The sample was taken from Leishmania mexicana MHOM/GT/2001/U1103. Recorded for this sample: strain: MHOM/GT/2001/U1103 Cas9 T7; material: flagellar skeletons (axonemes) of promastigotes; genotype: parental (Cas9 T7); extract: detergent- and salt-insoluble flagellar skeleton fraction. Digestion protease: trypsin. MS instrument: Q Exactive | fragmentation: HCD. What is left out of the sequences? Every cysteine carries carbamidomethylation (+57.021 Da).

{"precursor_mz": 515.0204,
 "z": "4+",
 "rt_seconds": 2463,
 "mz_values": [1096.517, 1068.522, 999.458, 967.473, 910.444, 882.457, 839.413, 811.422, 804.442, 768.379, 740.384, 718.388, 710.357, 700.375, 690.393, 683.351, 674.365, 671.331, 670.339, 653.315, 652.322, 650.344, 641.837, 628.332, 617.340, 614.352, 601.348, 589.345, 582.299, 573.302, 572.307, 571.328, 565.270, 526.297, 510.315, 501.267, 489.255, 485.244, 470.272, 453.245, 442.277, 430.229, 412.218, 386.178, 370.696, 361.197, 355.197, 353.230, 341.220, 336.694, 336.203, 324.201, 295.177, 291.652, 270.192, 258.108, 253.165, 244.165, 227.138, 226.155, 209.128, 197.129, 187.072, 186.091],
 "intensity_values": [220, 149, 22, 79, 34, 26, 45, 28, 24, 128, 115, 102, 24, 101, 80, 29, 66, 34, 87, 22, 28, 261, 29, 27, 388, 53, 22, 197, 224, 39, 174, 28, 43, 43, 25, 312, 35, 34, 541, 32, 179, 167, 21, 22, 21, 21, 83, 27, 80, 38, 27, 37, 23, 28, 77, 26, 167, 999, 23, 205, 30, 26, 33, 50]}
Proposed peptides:
1. IRAEFTPVRNDWAAGEPK [very high]
Modifications: none; Elemental formula: C92H141N27O27; Theoretical neutral mass: 2056.0490 Da; Error: +1.7 ppm; Bonds covered: 9 of 17; Source protein: Uncharacterized protein (LMXM_31_3010, E9B384); Taxon: Leishmania mexicana; Measured neutral mass: 2056.052 Da
Fragment annotation: 187.072 is internal GE; 197.129 is internal PV; 226.155 is y2-H2O; 227.138 is y2-NH3; 244.165 is y2; 253.165 is b2-NH3; 258.108 is internal AGE; 270.192 is b2; 324.201 is b3-NH3; 353.230 is internal PVR; 355.197 is y3-H2O; 386.178 is internal RND; 412.218 is y4-H2O; 430.229 is y4; 442.277 is a4; 453.245 is b4-NH3; 470.272 is b4; 485.244 is internal VRND; 501.267 is y5; 572.307 is y6; 582.299 is internal PVRND; 589.345 is a5; 617.340 is b5; 650.344 is b11++; 670.339 is y12++; 690.393 is a6; 700.375 is b6-H2O; 718.388 is b6; 768.379 is internal PVRNDW